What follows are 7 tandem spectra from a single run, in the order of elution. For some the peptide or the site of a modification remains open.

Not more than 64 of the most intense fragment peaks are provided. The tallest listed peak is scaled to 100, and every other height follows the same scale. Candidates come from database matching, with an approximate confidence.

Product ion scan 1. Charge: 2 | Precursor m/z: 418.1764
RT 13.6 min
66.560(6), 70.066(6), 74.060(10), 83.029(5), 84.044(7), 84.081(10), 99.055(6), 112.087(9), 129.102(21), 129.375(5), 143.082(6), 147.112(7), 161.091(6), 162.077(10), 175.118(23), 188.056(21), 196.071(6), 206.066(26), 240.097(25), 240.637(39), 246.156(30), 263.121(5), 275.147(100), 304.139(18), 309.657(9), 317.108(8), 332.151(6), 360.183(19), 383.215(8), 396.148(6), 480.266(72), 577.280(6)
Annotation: 70.066 is imm. P, 74.060 is a1+, 112.087 is imm. R-NH3, 161.091 is a2+, 175.118 is y1+, 240.637 is y4++, 246.156 is y2+, 275.147 is y5-H3PO4++, 383.215 is y3+, 480.266 is y4+
Sequences that fit:
1) TSS[Phospho]PHAR (0.80)
2) T[Phospho]SSPHAR (0.10)
3) TS[Phospho]SPHAR (0.05)
The fragments leave the site open.
Protein: Chondroitin sulfate proteoglycan 5 (CSPG5, F7BKT3); Position in protein: 492-498; Species: Macaca mulatta

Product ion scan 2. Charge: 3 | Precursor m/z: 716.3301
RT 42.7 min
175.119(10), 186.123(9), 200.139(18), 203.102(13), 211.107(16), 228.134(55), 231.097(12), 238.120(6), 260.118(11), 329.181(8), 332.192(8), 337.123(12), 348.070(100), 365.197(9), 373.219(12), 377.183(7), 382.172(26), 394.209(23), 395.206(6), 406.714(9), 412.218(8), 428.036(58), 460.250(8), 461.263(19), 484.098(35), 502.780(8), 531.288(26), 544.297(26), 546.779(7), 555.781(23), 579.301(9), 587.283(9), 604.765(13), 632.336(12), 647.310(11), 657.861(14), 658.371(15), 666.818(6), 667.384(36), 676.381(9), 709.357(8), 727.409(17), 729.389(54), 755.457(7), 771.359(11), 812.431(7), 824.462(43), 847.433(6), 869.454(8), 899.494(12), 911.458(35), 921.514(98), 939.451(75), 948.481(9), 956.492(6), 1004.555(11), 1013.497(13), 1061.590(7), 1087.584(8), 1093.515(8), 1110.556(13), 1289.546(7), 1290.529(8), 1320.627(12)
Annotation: 175.119 is y1+, 203.102 is a2+, 231.097 is b2+, 365.197 is y7++, 373.219 is y3+, 377.183 is b7-H2O++, 406.714 is y8-H3PO4++, 531.288 is y5+, 555.781 is y12-H3PO4++, 587.283 is b5+, 604.765 is y12++, 632.336 is y6+, 729.389 is y7+, 771.359 is b7+, 812.431 is y8-H3PO4+, 869.454 is y9-H3PO4+, 911.458 is a9+, 939.451 is b9+, 1013.497 is y11-H3PO4+, 1110.556 is y12-H3PO4+, 1320.627 is b14-H3PO4+
Sequences that fit:
1) TEEARPSPAPGSGT[Phospho]PTGTPTR (0.95)
Error: -0.3 ppm

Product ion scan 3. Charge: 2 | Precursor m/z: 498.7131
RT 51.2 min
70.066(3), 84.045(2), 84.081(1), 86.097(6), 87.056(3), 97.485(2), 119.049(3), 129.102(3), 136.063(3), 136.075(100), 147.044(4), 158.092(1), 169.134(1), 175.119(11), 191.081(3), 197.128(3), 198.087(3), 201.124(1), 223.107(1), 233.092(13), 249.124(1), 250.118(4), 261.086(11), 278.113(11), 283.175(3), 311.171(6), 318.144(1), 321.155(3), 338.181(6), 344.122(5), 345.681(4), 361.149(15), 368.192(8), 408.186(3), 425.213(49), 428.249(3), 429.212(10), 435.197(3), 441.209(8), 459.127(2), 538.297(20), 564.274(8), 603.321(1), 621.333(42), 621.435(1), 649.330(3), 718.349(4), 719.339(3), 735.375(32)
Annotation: 86.097 is imm. L/I, 87.056 is imm. N, 136.075 is imm. Y, 158.092 is y1-NH3+, 175.119 is y1+, 201.124 is internal IS, 250.118 is a2+, 261.086 is b2-NH3+, 278.113 is b2+, 311.171 is y5-H3PO4++, 321.155 is y2-NH3+, 338.181 is y2+, 361.149 is b3-H3PO4+, 368.192 is y6-H3PO4++, 408.186 is y3-NH3+, 425.213 is y3+, 459.127 is b3+, 538.297 is y4+, 621.333 is y5-H3PO4+, 735.375 is y6-H3PO4+
Sequences that fit:
1) YNT[Phospho]ISYR (0.99)
Error: +0.3 ppm

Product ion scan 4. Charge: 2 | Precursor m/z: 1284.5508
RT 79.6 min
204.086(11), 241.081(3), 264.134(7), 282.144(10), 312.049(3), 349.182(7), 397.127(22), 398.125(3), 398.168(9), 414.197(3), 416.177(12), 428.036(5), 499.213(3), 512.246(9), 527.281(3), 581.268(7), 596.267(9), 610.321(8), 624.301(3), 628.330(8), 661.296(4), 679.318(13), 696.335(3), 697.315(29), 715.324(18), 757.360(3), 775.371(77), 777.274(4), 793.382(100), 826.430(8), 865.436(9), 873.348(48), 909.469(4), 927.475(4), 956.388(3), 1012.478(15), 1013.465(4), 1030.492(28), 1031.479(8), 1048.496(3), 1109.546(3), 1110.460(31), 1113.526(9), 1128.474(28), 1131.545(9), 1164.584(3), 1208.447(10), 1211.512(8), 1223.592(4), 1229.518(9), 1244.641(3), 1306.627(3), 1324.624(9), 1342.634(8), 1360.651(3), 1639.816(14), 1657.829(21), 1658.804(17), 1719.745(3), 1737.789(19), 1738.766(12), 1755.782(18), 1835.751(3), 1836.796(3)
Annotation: 349.182 is y3+, 414.197 is internal PGSTA, 416.177 is b5-H3PO4+, 512.246 is y4+, 527.281 is internal PGSTAI, 581.268 is y5-H3PO4+, 715.324 is b8-H3PO4+, 775.371 is y7-H3PO4+, 873.348 is y7+, 956.388 is y8-H2O+, 1030.492 is y10-H3PO4+, 1110.460 is y10-H2O+, 1128.474 is y10+, 1131.545 is y11-H3PO4+, 1211.512 is y11-H2O+, 1229.518 is y11+, 1342.634 is b15-H3PO4+, 1657.829 is y17-H3PO4+, 1737.789 is y17-H2O+, 1738.766 is y17-NH3+, 1755.782 is y17+
Sequences that fit:
1) S[Phospho]GTSTPTTPGSTAITPGTPPS[Phospho]YSSR (0.30)
2) SGTST[Phospho]PTTPGSTAITPGTPPS[Phospho]YSSR (0.25)
3) SGTS[Phospho]TPTTPGSTAITPGTPPS[Phospho]YSSR (0.15)
4) SGT[Phospho]STPTTPGSTAITPGTPPS[Phospho]YSSR (0.05)
5) something else (0.25)
The fragments leave the site open.

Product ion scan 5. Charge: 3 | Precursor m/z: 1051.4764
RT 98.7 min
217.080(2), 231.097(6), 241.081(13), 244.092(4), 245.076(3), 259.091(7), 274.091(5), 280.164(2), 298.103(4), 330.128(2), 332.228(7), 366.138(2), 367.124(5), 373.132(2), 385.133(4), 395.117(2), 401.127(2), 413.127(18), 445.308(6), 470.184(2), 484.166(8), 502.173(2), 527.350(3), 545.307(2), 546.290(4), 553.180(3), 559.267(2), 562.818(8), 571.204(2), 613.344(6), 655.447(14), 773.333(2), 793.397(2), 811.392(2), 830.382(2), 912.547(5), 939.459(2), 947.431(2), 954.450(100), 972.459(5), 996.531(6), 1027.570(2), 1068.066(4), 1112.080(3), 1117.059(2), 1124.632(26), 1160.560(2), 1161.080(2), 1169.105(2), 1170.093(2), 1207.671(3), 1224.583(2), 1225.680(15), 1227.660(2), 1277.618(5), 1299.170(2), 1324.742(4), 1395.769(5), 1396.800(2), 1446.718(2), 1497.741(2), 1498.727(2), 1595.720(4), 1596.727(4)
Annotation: 217.080 is internal SE, 231.097 is a2+, 241.081 is b2-H2O+, 244.092 is internal GDA, 245.076 is internal ED, 259.091 is b2+, 298.103 is b3-H2O+, 332.228 is y3+, 373.132 is internal DEQ, 413.127 is b4-H2O+, 445.308 is y4+, 470.184 is internal PDEQ, 484.166 is b5-H2O+, 502.173 is b5+, 562.818 is y10++, 571.204 is b6-H2O+, 613.344 is y11++, 655.447 is y6+, 912.547 is y8+, 1027.570 is y9+, 1068.066 is y21-H3PO4++, 1117.059 is y21++, 1124.632 is y10+, 1160.560 is y22++, 1169.105 is y23-H3PO4++, 1207.671 is y11-H2O+, 1225.680 is y11+, 1324.742 is y12+, 1395.769 is y13+
Sequences that fit:
1) EEGDASEDSPLSSAS[Phospho]SQAVTPDEQPILGKK (0.25)
2) EEGDASEDSPLSS[Phospho]ASSQAVTPDEQPILGKK (0.25)
3) EEGDASEDSPLS[Phospho]SASSQAVTPDEQPILGKK (0.20)
4) EEGDASEDSPLSSASS[Phospho]QAVTPDEQPILGKK (0.15)
The fragments leave the site open.

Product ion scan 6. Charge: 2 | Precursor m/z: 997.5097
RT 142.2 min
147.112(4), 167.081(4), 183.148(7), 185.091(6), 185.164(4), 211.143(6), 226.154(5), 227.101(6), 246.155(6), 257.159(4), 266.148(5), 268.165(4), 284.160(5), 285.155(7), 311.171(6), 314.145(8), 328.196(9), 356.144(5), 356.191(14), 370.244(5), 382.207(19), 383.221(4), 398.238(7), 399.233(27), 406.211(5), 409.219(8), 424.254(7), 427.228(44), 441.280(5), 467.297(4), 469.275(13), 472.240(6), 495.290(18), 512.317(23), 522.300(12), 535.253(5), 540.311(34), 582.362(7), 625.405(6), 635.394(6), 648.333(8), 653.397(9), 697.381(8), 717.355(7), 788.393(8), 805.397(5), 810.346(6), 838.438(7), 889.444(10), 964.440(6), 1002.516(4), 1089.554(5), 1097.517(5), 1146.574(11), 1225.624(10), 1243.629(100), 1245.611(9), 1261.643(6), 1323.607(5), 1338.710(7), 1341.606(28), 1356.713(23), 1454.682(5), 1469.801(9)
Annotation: 147.112 is y1+, 183.148 is internal LP-CO, 211.143 is internal LP, 268.165 is internal LPG, 285.155 is internal GGGL, 314.145 is b5+, 399.233 is a6+, 406.211 is y3+, 409.219 is b6-H2O+, 427.228 is b6+, 512.317 is a7+, 522.300 is b7-H2O+, 535.253 is y4+, 540.311 is b7+, 625.405 is a8+, 648.333 is y5+, 653.397 is b8+, 717.355 is y6-H3PO4+, 788.393 is y7-H3PO4+, 889.444 is y8-H3PO4+, 1002.516 is y9-H3PO4+, 1089.554 is y10-H3PO4+, 1146.574 is y11-H3PO4+, 1243.629 is y12-H3PO4+, 1341.606 is y12+, 1356.713 is y13-H3PO4+, 1454.682 is y13+, 1469.801 is y14-H3PO4+
Sequences that fit:
1) AAGGGLILPGSLTAS[Phospho]LEC[Carbamidomethyl]VK (0.98)
Error: +4.7 ppm; Protein: APC membrane recruitment protein 2 (AMER2, F7HQM9); Position in protein: 217-236; Species: Macaca mulatta

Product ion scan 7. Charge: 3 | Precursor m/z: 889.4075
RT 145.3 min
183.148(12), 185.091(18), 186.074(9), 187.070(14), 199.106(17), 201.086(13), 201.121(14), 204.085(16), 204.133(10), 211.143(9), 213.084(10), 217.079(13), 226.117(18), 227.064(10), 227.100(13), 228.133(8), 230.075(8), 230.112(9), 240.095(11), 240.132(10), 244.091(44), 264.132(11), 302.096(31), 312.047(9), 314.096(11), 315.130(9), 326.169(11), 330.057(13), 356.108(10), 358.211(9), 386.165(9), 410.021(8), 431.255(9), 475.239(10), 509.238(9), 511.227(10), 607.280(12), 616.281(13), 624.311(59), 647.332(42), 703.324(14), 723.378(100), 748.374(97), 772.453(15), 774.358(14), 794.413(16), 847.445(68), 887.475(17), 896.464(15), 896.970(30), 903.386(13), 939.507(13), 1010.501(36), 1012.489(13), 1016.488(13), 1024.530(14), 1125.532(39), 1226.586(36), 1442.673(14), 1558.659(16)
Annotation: 204.133 is y2+, 358.211 is internal PFL, 386.165 is internal AAQD, 431.255 is y4+, 647.332 is y6+, 748.374 is y7+, 847.445 is y8+, 1010.501 is y9+, 1125.532 is y10+, 1226.586 is y11+, 1442.673 is y13+, 1558.659 is b15-H3PO4+
Sequences that fit:
1) TS[Phospho]NPFLVAAQDSETDYVTTDNLGK (0.60)
2) T[Phospho]SNPFLVAAQDSETDYVTTDNLGK (0.25)
3) TSNPFLVAAQDS[Phospho]ETDYVTTDNLGK (0.05)
The fragments leave the site open.

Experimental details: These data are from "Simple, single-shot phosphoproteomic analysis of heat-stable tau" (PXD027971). Species in the dataset: Macaca mulatta and Rattus norvegicus. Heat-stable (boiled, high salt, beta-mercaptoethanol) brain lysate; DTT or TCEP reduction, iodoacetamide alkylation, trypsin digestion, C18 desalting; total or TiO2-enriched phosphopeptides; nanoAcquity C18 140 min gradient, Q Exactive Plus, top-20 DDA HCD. The sample: material: dorsolateral prefrontal cortex; time: 28.6 years of age; age group: aged; extract: heat-stable fraction, TiO2 phosphopeptide enrichment. Proteins were subjected to digestion with trypsin.